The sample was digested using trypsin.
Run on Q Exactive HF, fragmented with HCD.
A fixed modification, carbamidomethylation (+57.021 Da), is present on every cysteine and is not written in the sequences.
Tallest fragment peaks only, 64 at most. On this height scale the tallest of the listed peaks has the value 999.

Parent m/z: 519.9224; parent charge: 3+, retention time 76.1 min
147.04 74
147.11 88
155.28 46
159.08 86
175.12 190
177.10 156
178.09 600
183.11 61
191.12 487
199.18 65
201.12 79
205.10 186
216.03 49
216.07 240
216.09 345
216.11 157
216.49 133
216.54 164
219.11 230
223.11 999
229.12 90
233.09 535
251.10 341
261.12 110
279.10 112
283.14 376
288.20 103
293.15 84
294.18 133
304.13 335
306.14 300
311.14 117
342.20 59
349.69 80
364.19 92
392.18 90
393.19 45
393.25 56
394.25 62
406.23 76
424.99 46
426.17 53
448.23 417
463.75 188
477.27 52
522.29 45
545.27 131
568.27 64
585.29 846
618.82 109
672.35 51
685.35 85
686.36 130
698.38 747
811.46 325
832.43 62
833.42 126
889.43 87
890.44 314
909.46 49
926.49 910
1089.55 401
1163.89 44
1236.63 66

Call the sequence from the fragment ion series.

Neutral mass 1556.745 Da (precursor m/z 519.9224, 3+).

y ladder (C-terminus first), start = water + proton (19.018):
y1 175.12: +156.10 = R
y2 288.20: +113.08 = L/I
y3 448.23: +160.03 = C(+57.02)
y4 585.29: +137.06 = H
y5 698.38: +113.09 = L/I
y6 811.46: +113.08 = L/I
y7 926.49: +115.03 = maybe D
y8 1089.55: +163.06 = Y
y9 1236.63: +147.08 = F
From the last y ion up to MH+: 321.12 = a stretch that the mass alone does not identify

These steps get as far as {321.12}FY{115.03}LLHCLR, leaving the gaps open. L is written for L/I.

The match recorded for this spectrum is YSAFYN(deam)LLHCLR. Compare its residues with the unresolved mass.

321.12: YSA, 321.132 by calculation
115.03: N(deam), 115.027 by calculation
The whole peptide comes to 1556.745 Da, against 1556.745 measured.

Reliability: 0.99
Fragment assignments:
  159.08 int(SA)
  175.12 y1
  191.12 int(AF-CO)
  201.12 int(N(deam)L-CO)
  219.11 int(AF)
  223.11 a2
  229.12 int(N(deam)L)
  233.09 b2-H2O
  251.10 b2
  279.10 int(YN(deam))
  283.14 int(FY-CO)
  288.20 y2
  293.15 y4++
  304.13 b3-H2O
  306.14 int(SAF)
  311.14 int(FY)
  342.20 int(N(deam)LL)
  349.69 y5++
  406.23 y6++
  426.17 int(FYN(deam))
  448.23 y3
  463.75 y7++
  545.27 y8++
  568.27 y4-NH3
  585.29 y4
  618.82 y9++
  698.38 y5
  811.46 y6
  909.46 y7-NH3
  926.49 y7
  1089.55 y8
  1236.63 y9